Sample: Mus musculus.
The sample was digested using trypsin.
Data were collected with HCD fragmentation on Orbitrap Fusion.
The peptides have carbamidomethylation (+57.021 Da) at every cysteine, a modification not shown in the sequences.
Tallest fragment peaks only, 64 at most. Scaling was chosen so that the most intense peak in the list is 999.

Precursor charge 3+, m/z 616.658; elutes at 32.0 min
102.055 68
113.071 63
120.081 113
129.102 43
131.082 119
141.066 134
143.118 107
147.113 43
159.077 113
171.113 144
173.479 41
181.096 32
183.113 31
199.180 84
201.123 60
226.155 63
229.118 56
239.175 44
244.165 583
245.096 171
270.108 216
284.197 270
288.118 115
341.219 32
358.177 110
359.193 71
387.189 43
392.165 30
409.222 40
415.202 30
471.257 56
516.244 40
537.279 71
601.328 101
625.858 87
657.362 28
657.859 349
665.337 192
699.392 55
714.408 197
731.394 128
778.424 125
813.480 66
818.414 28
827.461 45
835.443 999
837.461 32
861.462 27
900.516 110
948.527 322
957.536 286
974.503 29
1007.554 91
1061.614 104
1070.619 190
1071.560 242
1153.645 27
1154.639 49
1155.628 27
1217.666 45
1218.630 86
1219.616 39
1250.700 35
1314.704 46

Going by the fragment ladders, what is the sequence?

Neutral mass 1846.952 Da (precursor m/z 616.658, 3+).

The y-ion series, read from the C-terminus, with a start of 19.018 (water plus a proton):
y1 147.113: +128.095 = K
y2 244.165: +97.052 = P
y3 359.193: +115.028 = D
y ion 601.328: +242.135 = a mass that would fit E + L/I, or K + N
y ion 714.408: +113.080 = L/I
y ion 813.480: +99.072 = V
y ion 900.516: +87.036 = S
y ion 957.536: +57.020 = G
y ion 1070.619: +113.083 = L/I
y ion 1217.666: +147.047 = M(+15.99)
y ion 1314.704: +97.038 = P
Taking the last y ion from MH+ leaves 533.26 = unidentified residues

b ions read from the N-terminal end; the starting point is a proton (1.007):
b2 159.077: +158.070 = a mass that would fit A + S, or G + T
b3 288.118: +129.041 = E
b4 387.189: +99.071 = V

Between the cleavages of b 387.189 and y 1314.704, by the precursor mass: 147.07 = F

Reading, N- to C-terminus: [158.070 Da]EVFPM(ox)LGSVL[242.135 Da]DPK (unresolved stretches are given as masses). Leu and Ile weigh the same, so both are written L.

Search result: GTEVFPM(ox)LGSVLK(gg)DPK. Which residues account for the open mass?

The gap of 158.070 is GT, calculated 158.069.
The gap of 242.135 is K(gg), calculated 242.138.
Its calculated mass is 1846.950 Da, and the precursor gives 1846.952.

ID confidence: near certain
Fragment annotation:
| m/z | ion |
|---|---|
| 244.17 | y2 |
| 657.86 | y11(2+) |
| 957.54 | y8 |
| 270.11 | b3-H2O |
| 714.41 | y5 |
| 1070.62 | y9 |
| 245.10 | int PM(ox) |
| 171.11 | int LG |
| 141.07 | b2-H2O |
| 731.39 | y12(2+) |
| 131.08 | a2 |
| 288.12 | b3 |
| 159.08 | b2 |
| 120.08 | imm. F |
| 358.18 | int PM(ox)L |
| 900.52 | y7 |
| 143.12 | int LG-CO |
| 601.33 | y4 |
| 625.86 | y11-CH4SO(2+) |
| 359.19 | y3 |
| 102.06 | imm. E |
| 813.48 | y6 |
| 226.16 | y2-H2O |
| 201.12 | int EV-CO |
| 471.26 | int LK(gg)D |
| 229.12 | int EV |
| 699.39 | y12-CH4SO(2+) |
| 1314.70 | y11 |
| 1217.67 | y10 |
| 129.10 | y1-H2O |
| 387.19 | b4 |
| 147.11 | y1 |
| 516.24 | b5-H2O |
| 392.17 | int FPM(ox) |
| 415.20 | int PM(ox)LG |